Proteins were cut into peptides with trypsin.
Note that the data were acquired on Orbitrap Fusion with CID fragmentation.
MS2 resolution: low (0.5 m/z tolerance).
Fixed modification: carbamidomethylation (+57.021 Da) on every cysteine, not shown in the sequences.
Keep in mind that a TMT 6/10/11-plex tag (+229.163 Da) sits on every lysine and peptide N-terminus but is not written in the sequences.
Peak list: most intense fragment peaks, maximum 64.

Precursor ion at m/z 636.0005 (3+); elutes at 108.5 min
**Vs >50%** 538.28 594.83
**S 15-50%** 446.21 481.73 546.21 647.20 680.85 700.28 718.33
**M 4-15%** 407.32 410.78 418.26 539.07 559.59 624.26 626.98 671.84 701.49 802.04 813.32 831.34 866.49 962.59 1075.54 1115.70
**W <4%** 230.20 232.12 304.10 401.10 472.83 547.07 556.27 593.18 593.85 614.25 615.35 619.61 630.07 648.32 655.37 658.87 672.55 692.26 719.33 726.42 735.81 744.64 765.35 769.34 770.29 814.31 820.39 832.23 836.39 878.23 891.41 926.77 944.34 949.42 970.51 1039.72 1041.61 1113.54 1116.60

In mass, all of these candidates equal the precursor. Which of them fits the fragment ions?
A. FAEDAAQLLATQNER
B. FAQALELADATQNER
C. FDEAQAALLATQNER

Answer: C (FDEAQAALLATQNER).

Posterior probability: 0.99
Explained peaks:
304.10	y2
418.26	y3
546.21	y4
647.20	y5
718.33	y6
831.34	y7
765.35	y14(2+)
820.39	b5
891.41	b6
446.21	b6(2+)
962.59	b7
481.73	b7(2+)
1075.54	b8
538.28	b8(2+)
594.83	b9(2+)
680.85	b11(2+)
802.04	b13(2+)
866.49	b14(2+)
700.28	y6-H2O
813.32	y7-H2O
547.07	y4 M+1
648.32	y5 M+1
719.33	y6 M+1
814.31	y7-H2O M+1
832.23	y7 M+1